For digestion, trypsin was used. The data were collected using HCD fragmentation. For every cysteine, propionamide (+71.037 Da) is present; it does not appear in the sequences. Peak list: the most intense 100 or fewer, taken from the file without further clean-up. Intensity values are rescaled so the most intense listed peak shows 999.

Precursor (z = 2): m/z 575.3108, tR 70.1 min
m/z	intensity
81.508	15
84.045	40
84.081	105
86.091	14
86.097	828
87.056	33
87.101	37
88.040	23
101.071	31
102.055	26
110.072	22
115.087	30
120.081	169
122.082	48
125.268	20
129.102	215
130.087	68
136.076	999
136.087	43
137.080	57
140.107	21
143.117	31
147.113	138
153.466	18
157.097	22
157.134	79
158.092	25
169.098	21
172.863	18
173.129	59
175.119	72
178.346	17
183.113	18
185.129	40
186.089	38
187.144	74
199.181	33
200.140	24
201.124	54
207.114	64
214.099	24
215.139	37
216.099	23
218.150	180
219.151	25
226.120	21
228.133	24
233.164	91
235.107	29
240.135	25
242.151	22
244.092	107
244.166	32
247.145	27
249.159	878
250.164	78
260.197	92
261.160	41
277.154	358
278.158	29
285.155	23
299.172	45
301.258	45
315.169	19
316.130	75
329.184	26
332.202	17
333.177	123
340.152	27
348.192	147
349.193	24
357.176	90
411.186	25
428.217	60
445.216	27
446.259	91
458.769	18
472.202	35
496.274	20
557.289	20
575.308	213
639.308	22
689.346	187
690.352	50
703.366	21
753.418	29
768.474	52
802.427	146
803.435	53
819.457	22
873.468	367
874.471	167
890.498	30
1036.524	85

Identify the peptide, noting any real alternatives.
LYALNEIDAK
Assignment confidence: almost certain, 99%

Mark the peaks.
147.11 is y1, 218.15 is y2, 333.18 is y3, 446.26 is y4, 689.35 is y6, 802.43 is y7, 873.47 is y8, 1036.52 is y9, 277.15 is b2, 348.19 is b3, 129.10 is y1-H2O, 130.09 is y1-NH3, 200.14 is y2-H2O, 201.12 is y2-NH3, 315.17 is y3-H2O, 557.29 is y5-H2O, 249.16 is a2, 575.31 is precursor²⁺, 157.13 is int(AL-CO), 185.13 is int(AL), 207.11 is int(YA-CO), 216.10 is int(NE-CO), 228.13 is int(LN), 235.11 is int(YA), 244.09 is int(NE), 299.17 is int(ALN), 357.18 is int(LNE), 428.22 is int(ALNE), 472.20 is int(NEID), 84.05 is imm. E-H2O, 84.08 is imm. K-NH3, 86.10 is imm. L/I, 87.06 is imm. N, 88.04 is imm. D, 102.06 is imm. E, 136.08 is imm. Y, 87.10 is imm. L/I 13C, 137.08 is imm. Y 13C, 219.15 is y2 13C, 250.16 is a2 13C, 278.16 is b2 13C, 349.19 is b3 13C, 690.35 is y6 13C, 803.44 is y7 13C, 874.47 is y8 13C

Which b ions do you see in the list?
b2 and b3.

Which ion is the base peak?
m/z 136.076 is identified as imm. Y, representing the immonium ion of tyrosine.

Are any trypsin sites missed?
It has none.